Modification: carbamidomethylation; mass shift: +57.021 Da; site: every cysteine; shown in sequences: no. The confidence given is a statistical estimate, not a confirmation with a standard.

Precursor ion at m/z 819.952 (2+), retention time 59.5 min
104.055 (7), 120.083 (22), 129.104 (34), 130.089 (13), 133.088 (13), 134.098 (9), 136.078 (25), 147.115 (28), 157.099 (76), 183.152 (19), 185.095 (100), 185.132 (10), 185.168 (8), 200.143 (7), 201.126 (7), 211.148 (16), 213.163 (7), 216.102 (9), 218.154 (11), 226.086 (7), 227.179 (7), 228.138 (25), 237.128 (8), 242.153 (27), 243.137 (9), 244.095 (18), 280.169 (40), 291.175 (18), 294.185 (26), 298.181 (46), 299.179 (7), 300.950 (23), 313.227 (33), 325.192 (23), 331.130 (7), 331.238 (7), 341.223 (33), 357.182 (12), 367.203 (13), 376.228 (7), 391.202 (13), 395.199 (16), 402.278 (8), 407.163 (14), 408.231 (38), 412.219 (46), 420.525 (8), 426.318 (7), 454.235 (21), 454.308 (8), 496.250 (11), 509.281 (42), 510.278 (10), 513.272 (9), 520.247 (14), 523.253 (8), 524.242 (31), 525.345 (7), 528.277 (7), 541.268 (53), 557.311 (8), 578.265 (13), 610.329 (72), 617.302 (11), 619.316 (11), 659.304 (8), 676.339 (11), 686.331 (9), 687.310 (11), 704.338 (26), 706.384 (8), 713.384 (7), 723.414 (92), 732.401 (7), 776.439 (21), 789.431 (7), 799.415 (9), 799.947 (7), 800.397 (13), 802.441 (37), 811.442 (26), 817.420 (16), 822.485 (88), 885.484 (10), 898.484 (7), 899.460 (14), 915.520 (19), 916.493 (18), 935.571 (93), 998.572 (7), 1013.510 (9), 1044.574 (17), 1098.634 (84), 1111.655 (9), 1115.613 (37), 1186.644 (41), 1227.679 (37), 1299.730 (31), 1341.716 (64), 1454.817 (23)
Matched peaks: 185.095 is b(2), 935.571 is y(8), 723.414 is y(6), 822.485 is y(7), 1098.634 is y(9), 157.099 is a(2), 610.329 is y(5), 1341.716 is y(11), 541.268 is b(5), 298.181 is b(3), 509.281 is y(4), 280.169 is b(3)-H2O, 408.231 is y(3), 1227.679 is y(10), 129.104 is y(1)-H2O, 524.242 is b(5)-NH3, 147.115 is y(1), 294.185 is y(2), 811.442 is precursor-NH3++, 704.338 is b(6), 228.138 is int LN, 136.078 is imm. Y, 1454.817 is y(12), 325.192 is int PLN, 120.083 is imm. F, 776.439 is y(13)++, 454.235 is int PLNE, 183.152 is int PL-CO, 916.493 is b(8), 244.095 is int NE, 211.148 is int PL, 817.420 is b(7), 395.199 is b(4)-NH3, 407.163 is int NEY, 899.460 is b(8)-NH3, 520.247 is int LNEY, 391.202 is y(3)-NH3, 130.089 is y(1)-NH3, 800.397 is b(7)-NH3, 357.182 is int LNE, 687.310 is b(6)-NH3, 617.302 is int PLNEY, 676.339 is a(6), 513.272 is a(5), 799.415 is b(7)-H2O, 686.331 is b(6)-H2O, 216.102 is int TN, 185.168 is int LV-CO, 706.384 is y(6)-NH3, 200.143 is int LN-CO, 213.163 is int LV, 376.228 is int YLV, 226.086 is int NE-H2O, 789.431 is a(7), 898.484 is b(8)-H2O
Possible sequences:
1) SPLNEYLVLTTNFK - confident
Theoretical neutral mass: 1637.8665 Da | Share of listed intensity explained: 71% | Backbone bonds with an ion: 13 of 13 | Order not shown by the fragments: none
Further peaks fit a co-eluting peptide: LAGVLAAELGEDVALAK, 2+, precursor 820.48. Ions: 185.132 is b(2), 218.154 is y(2), 242.153 is b(3), 331.238 is y(3), 341.223 is b(4), 402.278 is y(4), 454.308 is b(5), 525.345 is b(6), 802.441 is y(8), 1044.574 is y(10), 1115.613 is y(11), 1186.644 is y(12), 1299.730 is y(13)

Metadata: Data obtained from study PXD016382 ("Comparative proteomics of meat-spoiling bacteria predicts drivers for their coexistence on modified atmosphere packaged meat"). Sample conditions: material: bacterial cells; medium: meat simulation medium; time: exponential growth phase. Protease: trypsin. MS/MS on Q Exactive HF-X, fragmentation by HCD.